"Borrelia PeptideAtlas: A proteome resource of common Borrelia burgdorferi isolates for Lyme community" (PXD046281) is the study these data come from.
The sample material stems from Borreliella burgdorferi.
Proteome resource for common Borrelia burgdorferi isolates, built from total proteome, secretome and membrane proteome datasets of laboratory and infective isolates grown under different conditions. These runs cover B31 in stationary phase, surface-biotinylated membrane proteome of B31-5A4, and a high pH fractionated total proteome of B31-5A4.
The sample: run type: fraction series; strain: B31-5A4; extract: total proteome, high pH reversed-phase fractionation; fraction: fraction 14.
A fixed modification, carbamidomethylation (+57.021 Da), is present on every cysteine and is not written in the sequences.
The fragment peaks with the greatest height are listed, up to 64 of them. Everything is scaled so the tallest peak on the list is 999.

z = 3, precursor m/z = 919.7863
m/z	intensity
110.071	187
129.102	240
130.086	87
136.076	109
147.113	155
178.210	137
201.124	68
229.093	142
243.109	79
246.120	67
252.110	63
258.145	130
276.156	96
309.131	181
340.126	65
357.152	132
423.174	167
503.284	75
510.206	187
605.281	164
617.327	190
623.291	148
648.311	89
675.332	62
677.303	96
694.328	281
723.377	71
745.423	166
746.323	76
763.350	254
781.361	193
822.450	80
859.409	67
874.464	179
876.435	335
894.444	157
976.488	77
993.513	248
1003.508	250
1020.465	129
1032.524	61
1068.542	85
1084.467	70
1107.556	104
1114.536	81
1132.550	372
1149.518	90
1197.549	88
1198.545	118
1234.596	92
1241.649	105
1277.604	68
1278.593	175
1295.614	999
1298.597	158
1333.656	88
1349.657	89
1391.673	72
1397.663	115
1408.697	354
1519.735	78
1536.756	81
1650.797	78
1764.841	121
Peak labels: 147.11 y1; 276.16 y2; 503.28 y4; 617.33 y5; 745.42 y6; 874.46 y7; 1003.51 y8; 1132.55 y9; 1295.61 y10; 648.31 y10++; 1408.70 y11; 1536.76 y12; 1650.80 y13; 1764.84 y14; 1032.52 y17++; 510.21 b4; 623.29 b5; 694.33 b6; 781.36 b7; 894.44 b8; 993.51 b9; 1107.56 b10; 1349.66 b12; 675.33 b12++; 129.10 y1-H2O; 130.09 y1-NH3; 258.15 y2-H2O; 1114.54 y9-H2O; 1277.60 y10-H2O; 1278.59 y10-NH3; 1391.67 y11-NH3; 1519.74 y12-NH3; 605.28 b5-H2O; 677.30 b6-NH3; 763.35 b7-H2O; 876.44 b8-H2O; 976.49 b9-NH3; 201.12 int SI; 229.09 int NN; 243.11 int NQ; 340.13 int HN[+0.9840]S; 357.15 int NNQ; 110.07 imm(H); 136.08 imm(Y)
Peptide: [+42.0106]-QHN[+0.9840]SIASLVNNQIYEEEKNNLEK
How sure: 0.55
Close rivals: [+42.0106]-Q[+0.9840]HNSIASLVNNQIYEEEKNNLEK, 0.40
The site of the modification is ambiguous.
Precursor neutral mass: 2756.337 Da